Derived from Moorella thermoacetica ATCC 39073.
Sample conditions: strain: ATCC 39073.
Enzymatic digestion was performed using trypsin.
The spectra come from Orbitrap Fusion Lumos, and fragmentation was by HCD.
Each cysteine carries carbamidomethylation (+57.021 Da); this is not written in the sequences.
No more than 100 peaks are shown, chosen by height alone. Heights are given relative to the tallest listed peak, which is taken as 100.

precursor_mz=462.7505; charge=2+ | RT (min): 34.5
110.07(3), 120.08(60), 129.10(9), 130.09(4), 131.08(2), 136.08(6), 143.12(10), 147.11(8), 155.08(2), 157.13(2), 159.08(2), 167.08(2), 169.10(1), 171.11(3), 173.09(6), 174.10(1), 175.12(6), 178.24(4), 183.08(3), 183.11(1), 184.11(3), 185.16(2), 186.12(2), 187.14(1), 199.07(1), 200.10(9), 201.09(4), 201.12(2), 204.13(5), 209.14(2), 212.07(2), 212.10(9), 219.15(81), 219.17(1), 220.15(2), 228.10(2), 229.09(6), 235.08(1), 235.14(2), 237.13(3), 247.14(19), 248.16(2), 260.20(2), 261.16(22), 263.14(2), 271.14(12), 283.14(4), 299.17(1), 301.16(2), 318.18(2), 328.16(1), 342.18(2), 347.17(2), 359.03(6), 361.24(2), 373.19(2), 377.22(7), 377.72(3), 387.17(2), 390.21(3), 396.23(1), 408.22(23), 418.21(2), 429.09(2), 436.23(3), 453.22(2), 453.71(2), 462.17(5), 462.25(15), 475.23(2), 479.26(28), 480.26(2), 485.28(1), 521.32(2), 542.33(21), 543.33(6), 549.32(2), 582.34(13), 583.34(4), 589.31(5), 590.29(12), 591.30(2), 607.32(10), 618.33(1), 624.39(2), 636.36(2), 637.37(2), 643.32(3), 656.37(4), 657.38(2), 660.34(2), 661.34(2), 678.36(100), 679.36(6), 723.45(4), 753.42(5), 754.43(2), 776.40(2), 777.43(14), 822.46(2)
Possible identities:
#1 FVAQAFGGK [high]
Elemental formula: C44H65N11O11 | Calculated mass: 923.4865 Da | Matched intensity: 65% | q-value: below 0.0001 | Stretches of unproven order: none
Peak annotations:
147.11 → y(1)
204.13 → y(2)
261.16 → y(3)
408.22 → y(4)
479.26 → y(5)
607.32 → y(6)
678.36 → y(7)
777.43 → y(8)
247.14 → b(2)
318.18 → b(3)
129.10 → y(1)-H2O
130.09 → y(1)-NH3
186.12 → y(2)-H2O
390.21 → y(4)-H2O
590.29 → y(6)-NH3
219.15 → a(2)
143.12 → internal VA-CO
171.11 → internal VA
200.10 → internal AQ
271.14 → internal AQA
299.17 → internal VAQ
347.17 → internal QAF
418.21 → internal AQAF
120.08 → immonium F
220.15 → a(2) iso1
480.26 → y(5) iso1
591.30 → y(6)-NH3 iso1
679.36 → y(7) iso1